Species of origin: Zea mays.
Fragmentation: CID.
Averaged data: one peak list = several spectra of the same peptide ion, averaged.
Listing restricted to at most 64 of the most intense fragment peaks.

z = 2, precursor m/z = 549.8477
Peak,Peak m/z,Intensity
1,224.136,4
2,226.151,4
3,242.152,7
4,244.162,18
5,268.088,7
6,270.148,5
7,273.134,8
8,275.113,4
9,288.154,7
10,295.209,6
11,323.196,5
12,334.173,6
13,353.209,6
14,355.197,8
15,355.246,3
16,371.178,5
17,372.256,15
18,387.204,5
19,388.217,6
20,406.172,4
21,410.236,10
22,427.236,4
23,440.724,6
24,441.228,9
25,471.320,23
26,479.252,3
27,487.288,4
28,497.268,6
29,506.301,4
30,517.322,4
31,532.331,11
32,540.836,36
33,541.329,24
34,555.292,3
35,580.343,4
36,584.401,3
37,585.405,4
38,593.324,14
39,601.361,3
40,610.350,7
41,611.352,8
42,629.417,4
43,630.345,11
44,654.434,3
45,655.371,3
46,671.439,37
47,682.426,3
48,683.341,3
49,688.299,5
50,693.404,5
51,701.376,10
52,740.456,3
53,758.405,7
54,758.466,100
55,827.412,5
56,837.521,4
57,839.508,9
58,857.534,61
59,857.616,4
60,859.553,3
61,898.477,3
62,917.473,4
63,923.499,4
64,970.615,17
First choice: QLVSSIVKPK 99%
Modified residues: none
Explained intensity: 60%
Bonds covered: 8 of 9
Order not shown by the fragments: P9-K10
Labelled peaks:
| m/z | ion |
|---|---|
| 224.14 | b2-H2O |
| 226.15 | y2-H2O |
| 244.16 | y2 |
| 288.15 | int. SSI |
| 372.26 | y3 |
| 410.24 | b4-H2O |
| 471.32 | y4 |
| 497.27 | b5-H2O |
| 540.84 | precursor-H2O^2 |
| 541.33 | precursor-NH3^2 |
| 584.40 | y5 |
| 610.35 | b6-H2O |
| 671.44 | y6 |
| 740.46 | y7-H2O |
| 758.47 | y7 |
| 857.53 | y8 |
| 970.62 | y9 |